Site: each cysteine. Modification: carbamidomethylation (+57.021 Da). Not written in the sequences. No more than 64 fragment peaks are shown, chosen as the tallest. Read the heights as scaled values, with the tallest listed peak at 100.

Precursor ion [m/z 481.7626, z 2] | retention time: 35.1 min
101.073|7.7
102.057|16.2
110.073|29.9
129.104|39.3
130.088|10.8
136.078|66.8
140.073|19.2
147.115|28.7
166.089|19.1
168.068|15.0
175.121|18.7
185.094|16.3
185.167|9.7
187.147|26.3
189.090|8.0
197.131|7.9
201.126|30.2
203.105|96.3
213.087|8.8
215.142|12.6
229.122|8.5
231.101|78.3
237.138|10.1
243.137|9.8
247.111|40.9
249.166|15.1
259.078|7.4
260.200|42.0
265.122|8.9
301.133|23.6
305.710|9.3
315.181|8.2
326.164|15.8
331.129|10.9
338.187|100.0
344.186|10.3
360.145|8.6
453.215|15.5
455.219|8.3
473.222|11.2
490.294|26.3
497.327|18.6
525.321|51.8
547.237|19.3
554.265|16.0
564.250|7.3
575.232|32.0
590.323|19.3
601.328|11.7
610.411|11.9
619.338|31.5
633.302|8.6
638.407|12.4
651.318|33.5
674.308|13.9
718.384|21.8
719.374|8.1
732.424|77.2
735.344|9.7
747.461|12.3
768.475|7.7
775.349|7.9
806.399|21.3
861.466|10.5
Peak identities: 147.12 is y1 +K | 260.20 is y2 +L | 490.29 is y4 +TE | 619.34 is y5 +E | 732.42 is y6 +I | 861.47 is y7 +E | 231.10 is b2 +TE | 344.19 is b3 +I | 129.10 is y1-H2O | 130.09 is y1-NH3 | 237.14 is y4-NH3^2+ | 601.33 is y5-H2O | 213.09 is b2-H2O | 455.22 is b4-H2O | 203.11 is a2 | 360.15 is internal ETE | 102.06 is immonium E
Match: TEIETELK
Posterior probability: 99%
Next best: none close
Mods: none; Chemical formula: C41H71N9O17; Bonds covered: 6 of 7; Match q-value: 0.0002; Protein match: Ribonuclease Y (rny, A0AAW8RCZ2); Order not fixed by the main ion series: T5-E6

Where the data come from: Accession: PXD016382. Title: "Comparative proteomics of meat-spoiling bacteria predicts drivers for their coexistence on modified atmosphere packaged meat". Recorded for this sample: material: bacterial cells; medium: meat simulation medium; time: exponential growth phase. Protease used: trypsin. MS2 spectra: HCD, acquired on Q Exactive HF-X.